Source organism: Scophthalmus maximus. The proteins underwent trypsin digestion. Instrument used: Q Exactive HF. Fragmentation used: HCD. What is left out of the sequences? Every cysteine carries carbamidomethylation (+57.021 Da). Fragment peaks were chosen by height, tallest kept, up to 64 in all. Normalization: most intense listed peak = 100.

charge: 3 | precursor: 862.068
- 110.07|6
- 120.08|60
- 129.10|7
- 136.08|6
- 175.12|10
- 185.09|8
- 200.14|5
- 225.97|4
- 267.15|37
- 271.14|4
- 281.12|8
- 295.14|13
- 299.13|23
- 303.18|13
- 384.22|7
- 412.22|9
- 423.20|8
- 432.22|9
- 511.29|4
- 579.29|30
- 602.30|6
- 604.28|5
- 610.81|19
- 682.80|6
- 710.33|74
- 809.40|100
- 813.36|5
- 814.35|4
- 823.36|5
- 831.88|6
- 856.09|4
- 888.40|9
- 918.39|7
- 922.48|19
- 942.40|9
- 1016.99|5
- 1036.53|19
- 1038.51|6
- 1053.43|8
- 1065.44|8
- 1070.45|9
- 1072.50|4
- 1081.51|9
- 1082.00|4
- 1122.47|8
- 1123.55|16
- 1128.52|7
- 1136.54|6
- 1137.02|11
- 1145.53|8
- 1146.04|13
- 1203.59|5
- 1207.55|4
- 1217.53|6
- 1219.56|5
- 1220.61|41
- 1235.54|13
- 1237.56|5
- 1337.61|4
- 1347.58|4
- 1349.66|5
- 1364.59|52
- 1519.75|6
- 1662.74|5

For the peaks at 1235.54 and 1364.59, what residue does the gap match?
A residue mass of 129.04, that of glutamate (E), matches the observed gap of 129.05.

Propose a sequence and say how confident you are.
FFQENDHFGLEPSNIVMFEQR
Confidence: almost certain

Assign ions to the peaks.
imm(H) 110.07, imm(F) 120.08, y_1 175.12, int(PS) 185.09, a_2 267.15, int(PSN-H2O) 281.12, b_2 295.14, int(PSN) 299.13, y_2 303.18, int(PSNI) 412.22, b_3 423.20, y_3 432.22, int(PSNIV) 511.29, y_4 579.29, y_10-NH3(2+) 602.30, y_10(2+) 610.81, b_11(2+) 682.80, y_5 710.33, y_6 809.40, b_14-NH3(2+) 823.36, b_14(2+) 831.88, b_15(2+) 888.40, b_7 918.39, y_7 922.48, y_17(2+) 1016.99, y_8 1036.53, b_8 1065.44, y_18-H2O(2+) 1072.50, y_18(2+) 1081.51, b_9 1122.47, y_9 1123.55, y_19-H2O(2+) 1136.54, y_19-NH3(2+) 1137.02, y_19(2+) 1145.53, y_19(2+)+i 1146.04, y_10-NH3 1203.59, a_10 1207.55, b_10-H2O 1217.53, y_10 1220.61, b_10 1235.54, b_11-NH3 1347.58, y_11 1349.66, b_11 1364.59, y_13 1519.75, b_14 1662.74

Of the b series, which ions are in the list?
b2, b3, b7, b8, b9, b10, b11, b14 and b15.